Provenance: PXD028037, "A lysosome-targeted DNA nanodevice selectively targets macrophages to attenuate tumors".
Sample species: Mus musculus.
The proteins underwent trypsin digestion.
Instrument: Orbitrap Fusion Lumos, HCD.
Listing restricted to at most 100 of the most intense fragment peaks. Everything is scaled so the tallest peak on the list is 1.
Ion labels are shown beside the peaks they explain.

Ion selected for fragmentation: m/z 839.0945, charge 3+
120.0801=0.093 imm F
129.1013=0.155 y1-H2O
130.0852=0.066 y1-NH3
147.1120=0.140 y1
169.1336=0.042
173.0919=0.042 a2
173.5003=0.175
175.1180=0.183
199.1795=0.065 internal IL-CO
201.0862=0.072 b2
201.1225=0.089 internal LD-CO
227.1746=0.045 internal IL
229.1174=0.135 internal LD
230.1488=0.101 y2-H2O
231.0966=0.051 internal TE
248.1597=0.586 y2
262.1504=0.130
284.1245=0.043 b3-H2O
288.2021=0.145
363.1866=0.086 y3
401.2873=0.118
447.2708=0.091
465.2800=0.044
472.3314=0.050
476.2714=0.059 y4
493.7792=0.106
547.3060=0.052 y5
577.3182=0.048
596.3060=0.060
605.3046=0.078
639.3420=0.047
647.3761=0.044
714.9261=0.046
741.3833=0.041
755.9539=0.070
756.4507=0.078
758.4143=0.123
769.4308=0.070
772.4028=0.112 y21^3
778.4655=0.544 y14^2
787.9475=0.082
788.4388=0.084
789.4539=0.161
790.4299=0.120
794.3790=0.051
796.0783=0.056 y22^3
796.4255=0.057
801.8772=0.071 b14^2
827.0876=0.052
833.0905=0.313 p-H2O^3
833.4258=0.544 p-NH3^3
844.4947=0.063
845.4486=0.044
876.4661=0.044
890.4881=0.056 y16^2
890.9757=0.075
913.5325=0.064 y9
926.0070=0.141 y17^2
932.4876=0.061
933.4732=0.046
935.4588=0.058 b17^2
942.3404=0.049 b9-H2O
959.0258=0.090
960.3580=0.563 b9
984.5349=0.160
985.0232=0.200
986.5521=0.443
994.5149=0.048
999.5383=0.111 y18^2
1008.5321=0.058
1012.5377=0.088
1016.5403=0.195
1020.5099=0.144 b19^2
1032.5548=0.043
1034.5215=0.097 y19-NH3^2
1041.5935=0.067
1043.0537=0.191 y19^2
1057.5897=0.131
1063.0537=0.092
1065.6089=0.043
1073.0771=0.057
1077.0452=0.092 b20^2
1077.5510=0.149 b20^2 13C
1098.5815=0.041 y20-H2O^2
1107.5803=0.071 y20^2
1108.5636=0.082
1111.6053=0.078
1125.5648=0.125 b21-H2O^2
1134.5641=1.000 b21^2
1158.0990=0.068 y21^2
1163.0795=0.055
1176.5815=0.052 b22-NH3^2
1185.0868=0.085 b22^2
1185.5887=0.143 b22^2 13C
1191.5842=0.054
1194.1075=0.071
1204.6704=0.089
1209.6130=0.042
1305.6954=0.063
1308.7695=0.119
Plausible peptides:
1. EATESFASDPILYRPVAVALDTK with a sodium ion in place of a proton (+21.982 Da); the site is not settled | 0.90
Observed mass: 2514.262 Da